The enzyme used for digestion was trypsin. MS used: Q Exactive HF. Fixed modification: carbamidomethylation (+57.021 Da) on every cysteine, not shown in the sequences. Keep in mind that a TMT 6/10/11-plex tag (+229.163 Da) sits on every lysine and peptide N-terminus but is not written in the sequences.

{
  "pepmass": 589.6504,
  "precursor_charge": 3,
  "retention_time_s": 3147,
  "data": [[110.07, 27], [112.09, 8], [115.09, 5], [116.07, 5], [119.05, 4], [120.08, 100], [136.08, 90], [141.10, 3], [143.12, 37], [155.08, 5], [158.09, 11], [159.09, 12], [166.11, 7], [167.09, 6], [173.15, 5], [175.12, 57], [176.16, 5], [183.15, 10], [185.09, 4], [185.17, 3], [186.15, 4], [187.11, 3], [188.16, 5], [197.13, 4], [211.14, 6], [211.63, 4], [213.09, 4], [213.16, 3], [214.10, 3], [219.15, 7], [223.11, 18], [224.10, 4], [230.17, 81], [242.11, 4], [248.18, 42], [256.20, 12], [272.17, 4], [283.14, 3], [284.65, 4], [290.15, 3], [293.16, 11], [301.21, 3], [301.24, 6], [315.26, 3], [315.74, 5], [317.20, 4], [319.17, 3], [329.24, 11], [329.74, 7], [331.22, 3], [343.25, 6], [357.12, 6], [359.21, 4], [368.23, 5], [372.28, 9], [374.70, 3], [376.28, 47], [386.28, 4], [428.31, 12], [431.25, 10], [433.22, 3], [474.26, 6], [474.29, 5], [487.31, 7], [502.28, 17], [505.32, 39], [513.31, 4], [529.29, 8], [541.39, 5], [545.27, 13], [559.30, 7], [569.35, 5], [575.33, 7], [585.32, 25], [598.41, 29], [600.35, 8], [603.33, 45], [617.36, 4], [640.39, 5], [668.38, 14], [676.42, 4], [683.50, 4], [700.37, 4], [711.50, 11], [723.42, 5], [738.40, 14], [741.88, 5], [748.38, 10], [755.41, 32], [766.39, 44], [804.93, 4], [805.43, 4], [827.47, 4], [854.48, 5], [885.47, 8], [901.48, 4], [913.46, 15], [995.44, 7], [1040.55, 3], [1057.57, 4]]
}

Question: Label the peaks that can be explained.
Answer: F immonium (120.08), Y immonium (136.08), internal VS (187.11), intact tag (230.17), b1 (317.20), y1 (376.28), b2 (431.25), a3 (474.29), y2-H2O (487.31), b3 (502.28), y2 (505.32), a4 (575.33), b4-H2O (585.32), b4 (603.33), y3 (668.38), a5 (738.40), b5-H2O (748.38), y4 (755.41), b5 (766.39), y5 (854.48), a6 (885.47), b6 (913.46)

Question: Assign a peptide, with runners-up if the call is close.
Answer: SNATYFVSYEK
Probability correct: 99%
Other possibilities: -
Likely co-fragmented peptide: VVIGIPSGVTGVERR (3+), giving y1 (175.12), y2 (331.22), b2 (428.31), b3 (541.39), b4 (598.41), b5 (711.50), y10 (1057.57)